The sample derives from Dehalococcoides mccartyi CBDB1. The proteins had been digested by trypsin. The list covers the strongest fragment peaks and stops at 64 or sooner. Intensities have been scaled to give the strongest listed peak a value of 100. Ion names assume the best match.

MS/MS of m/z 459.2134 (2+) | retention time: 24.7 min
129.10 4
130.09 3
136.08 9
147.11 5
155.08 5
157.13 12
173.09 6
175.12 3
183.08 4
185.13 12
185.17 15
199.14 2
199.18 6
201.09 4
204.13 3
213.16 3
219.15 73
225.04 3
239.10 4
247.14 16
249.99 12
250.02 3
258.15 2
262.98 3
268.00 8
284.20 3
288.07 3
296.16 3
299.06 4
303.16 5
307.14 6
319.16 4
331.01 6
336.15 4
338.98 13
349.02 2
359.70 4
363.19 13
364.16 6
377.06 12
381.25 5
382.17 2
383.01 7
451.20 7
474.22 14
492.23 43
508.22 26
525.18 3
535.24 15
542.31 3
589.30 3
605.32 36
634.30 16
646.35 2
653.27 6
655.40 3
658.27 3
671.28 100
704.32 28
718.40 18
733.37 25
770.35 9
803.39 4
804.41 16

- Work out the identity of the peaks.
  y1 (147.11) | y2 (307.14) | y3 (364.16) | y4 (451.20) | y5 (508.22) | y6 (671.28) | y6 2+ (336.15) | y7 (770.35) | b2 (247.14) | y1-H2O (129.10) | y1-NH3 (130.09) | y6-H2O (653.27) | a2 (219.15) | Y immonium (136.08)

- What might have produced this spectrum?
  FVYGSGC(+57.02)K
ID confidence: near certain
Runners-up: none close
Probably mixed in: IAVVTDDGK, 2+, precursor 459.25. Ions: b2 (185.13) | y2 (204.13) | b3 (284.20) | y3 (319.16) | y5 (535.24) | y6 (634.30) | y7 (733.37) | y8 (804.41)